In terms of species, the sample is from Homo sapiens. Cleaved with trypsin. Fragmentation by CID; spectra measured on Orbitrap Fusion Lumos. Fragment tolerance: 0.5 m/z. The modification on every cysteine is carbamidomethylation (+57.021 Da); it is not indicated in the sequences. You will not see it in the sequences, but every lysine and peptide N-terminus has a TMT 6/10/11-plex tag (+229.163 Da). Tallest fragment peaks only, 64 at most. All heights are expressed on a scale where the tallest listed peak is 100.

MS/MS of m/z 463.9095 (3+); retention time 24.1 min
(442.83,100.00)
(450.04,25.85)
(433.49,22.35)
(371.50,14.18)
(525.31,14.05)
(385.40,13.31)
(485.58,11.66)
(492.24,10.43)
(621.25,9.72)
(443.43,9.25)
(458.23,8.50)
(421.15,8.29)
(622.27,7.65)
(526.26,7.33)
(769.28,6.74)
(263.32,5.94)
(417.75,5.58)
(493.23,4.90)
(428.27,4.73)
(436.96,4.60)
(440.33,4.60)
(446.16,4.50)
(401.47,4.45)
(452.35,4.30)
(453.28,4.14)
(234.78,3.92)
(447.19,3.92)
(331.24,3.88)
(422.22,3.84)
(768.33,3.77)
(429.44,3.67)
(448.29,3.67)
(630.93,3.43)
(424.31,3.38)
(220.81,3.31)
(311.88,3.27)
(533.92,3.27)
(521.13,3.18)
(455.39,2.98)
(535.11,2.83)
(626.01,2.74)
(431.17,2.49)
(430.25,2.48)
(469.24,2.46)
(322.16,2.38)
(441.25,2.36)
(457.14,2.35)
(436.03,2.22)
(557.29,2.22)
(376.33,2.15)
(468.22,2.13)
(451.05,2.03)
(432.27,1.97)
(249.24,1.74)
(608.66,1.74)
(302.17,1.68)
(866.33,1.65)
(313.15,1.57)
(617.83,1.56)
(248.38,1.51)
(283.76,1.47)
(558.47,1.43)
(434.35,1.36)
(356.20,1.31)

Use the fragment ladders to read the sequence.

The precursor's neutral mass is 1388.707 Da, given m/z 463.9095 and charge 3+.

In the y series, reading runs from the C-terminus and begins at water plus a proton (19.018):
y2 322.16: +303.14 = a mass that would fit F + R, or M(+15.99) + R
y3 421.15: +98.99 = V
y4 492.24: +71.09 = A
y5 621.25: +129.01 = E
y6 768.33: +147.08 = F
Last y ion to whole peptide (MH+): 621.38 = an unread stretch

The b ions, taken from the N-terminus, build up from a proton (1.007):
b1 331.24: +330.23 = T with the terminal +229.16
b2 468.22: +136.98 = H
b3 525.31: +57.09 = G
b5 769.28: +243.97 = a mass that would fit D + E, or F + P, or L/I + M, or M(+15.99) + P

The complement of y 768.33 lies 97.08 from b 525.31: P

Reading, N- to C-terminus: THGPFEAV<303.14> (unresolved stretches are given as masses).

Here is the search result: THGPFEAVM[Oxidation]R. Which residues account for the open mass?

303.14: M[Oxidation]R, 303.137 by calculation
Whole peptide: calculated 1388.707 Da, measured 1388.707.

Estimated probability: 99%
Peak identities:
ion	m/z
y2	322.16
b1	331.24
b5²⁺	385.40
y3	421.15
y7²⁺	433.49
b6²⁺	450.04
parent-H2O³⁺	458.23
b2	468.22
b7²⁺	485.58
y4	492.24
b3	525.31
y5	621.25
y6	768.33
b5	769.28